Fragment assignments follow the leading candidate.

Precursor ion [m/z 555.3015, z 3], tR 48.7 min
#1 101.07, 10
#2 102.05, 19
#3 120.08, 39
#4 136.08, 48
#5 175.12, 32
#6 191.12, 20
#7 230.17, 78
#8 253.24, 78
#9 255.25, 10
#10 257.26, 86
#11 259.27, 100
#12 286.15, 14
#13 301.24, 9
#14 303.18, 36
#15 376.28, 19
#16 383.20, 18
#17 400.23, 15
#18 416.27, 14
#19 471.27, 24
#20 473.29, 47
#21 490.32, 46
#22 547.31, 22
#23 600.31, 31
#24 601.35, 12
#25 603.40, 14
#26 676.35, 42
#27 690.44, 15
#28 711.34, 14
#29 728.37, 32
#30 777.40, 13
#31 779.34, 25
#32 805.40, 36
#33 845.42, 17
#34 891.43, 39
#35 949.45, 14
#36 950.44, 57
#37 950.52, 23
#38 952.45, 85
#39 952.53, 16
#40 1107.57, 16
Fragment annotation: 376.28 = y1; 490.32 = y2; 603.40 = y3; 690.44 = y4; 473.29 = b2; 601.35 = b3; 845.42 = b5; 101.07 = immonium Q; 102.05 = immonium E; 230.17 = whole tag
Peptide call: K[TMT6plex]DQEDESLNK[TMT6plex] 0.90
Molecular formula: C64[13C]8H120N16[15N]2O26 | Precursor mass error: -0.2 ppm | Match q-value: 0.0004 | Species: Mytilus galloprovincialis | Measured neutral mass: 1662.883 Da | Order not shown by the fragments: K1-D2, E4-D5

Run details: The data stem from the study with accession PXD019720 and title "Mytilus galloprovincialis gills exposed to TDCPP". The sample material stems from Mytilus galloprovincialis. Peptides were produced with trypsin as the protease. Instrument | LTQ Orbitrap Elite.